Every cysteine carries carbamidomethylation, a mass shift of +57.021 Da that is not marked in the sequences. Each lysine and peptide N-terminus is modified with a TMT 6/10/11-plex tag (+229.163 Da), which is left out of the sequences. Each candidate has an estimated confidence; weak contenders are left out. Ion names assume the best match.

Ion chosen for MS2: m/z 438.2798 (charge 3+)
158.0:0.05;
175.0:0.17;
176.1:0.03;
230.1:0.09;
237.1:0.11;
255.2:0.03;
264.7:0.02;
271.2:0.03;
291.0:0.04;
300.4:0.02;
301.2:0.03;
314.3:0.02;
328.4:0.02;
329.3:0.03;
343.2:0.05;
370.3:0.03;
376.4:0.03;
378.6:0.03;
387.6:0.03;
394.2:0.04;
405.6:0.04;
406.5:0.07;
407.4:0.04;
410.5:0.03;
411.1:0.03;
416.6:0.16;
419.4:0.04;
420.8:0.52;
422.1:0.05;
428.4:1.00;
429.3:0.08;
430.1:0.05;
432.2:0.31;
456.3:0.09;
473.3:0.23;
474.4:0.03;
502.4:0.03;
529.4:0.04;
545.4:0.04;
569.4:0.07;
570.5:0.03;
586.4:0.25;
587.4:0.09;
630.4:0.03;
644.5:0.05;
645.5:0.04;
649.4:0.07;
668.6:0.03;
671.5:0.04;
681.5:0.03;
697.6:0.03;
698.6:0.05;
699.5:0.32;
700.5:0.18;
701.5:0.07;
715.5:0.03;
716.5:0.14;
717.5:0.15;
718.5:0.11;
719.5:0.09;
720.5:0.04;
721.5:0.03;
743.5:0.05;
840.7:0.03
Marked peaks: 473.3 y2; 237.1 y2^2; 329.3 b1; 668.6 b4; 420.8 b6^2; 456.3 y2-17; 301.2 a1; 432.2 prec-18^3; 474.4 y2 isotope
Suggested sequence: VPLEATPK
Confidence: 90%
Chemical formula: C55[13C]8H107N11[15N]2O16 | Theoretical neutral mass: 1311.8168 Da | Precursor error: +0.6 ppm | Explained intensity: 24% | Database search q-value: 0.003 | Source protein: Methylase involved in ubiquinone/menaquinone biosynthesis-like (Synpcc7942_0046, Q31S91) | Protein positions: 24-31 | Protein's organism: Synechococcus elongatus | Measured neutral mass: 1311.818 Da | Residues the ladder does not order: P2-E4, A5-T6, P7-K8

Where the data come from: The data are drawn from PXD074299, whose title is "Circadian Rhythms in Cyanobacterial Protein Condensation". The sample derives from Synechococcus elongatus PCC 7942 = FACHB-805. Recorded for this sample: strain: PCC 7942; time: dusk; extract: soluble supernatant fraction. The digest was prepared with trypsin. Note that the data were acquired on Orbitrap Fusion Lumos with CID fragmentation. Low-resolution MS/MS; allow 0.5 m/z on fragment masses.